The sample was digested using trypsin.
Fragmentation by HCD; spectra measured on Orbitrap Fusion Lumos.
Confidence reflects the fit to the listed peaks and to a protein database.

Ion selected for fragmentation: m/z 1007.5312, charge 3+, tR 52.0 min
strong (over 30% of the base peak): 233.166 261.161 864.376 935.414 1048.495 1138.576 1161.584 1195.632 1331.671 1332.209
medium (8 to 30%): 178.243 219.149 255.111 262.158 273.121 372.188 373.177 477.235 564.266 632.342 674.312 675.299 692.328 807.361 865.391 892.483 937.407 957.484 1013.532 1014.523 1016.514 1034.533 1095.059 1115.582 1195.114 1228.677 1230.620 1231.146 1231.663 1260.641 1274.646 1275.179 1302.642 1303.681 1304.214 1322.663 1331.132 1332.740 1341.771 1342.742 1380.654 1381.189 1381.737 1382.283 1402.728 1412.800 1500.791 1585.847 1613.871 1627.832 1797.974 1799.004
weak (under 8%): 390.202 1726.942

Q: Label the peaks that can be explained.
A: 390.202 [y3 +QDK] | 477.235 [y4 +S] | 564.266 [y5 +S] | 692.328 [y6 +Q] | 807.361 [y7 +D] | 864.376 [y8 +G] | 935.414 [y9 +A] | 1048.495 [y10 +I] | 1161.584 [y11 +I] | 1260.641 [y12 +V] | 1331.671 [y13 +A] | 1402.728 [y14 +A] | 1627.832 [y16 +PQ] | 892.483 [y17++ +R] | 1013.532 [y19++ +LE] | 1095.059 [y20++ +Y] | 1138.576 [y21++ +S] | 1195.114 [y22++ +I] | 1230.620 [y23++ +A] | 1302.642 [y25++ +GS] | 261.161 [b2 +IF] | 632.342 [b7] | 372.188 [y3-H2O] | 373.177 [y3-NH3] | 674.312 [y6-H2O] | 675.299 [y6-NH3] | 1322.663 [y26-NH3++] | 233.166 [a2] | 273.121 [int GGSA]

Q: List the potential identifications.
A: IFVGGSAISYLERPQAAVIIAGDQSSQDK
Match probability: 99%

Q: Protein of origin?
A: Phycobiliprotein ApcE (apcE, Q1XDM4, Pyropia yezoensis), residues 75 to 103; number of other genes with the same peptide: 1.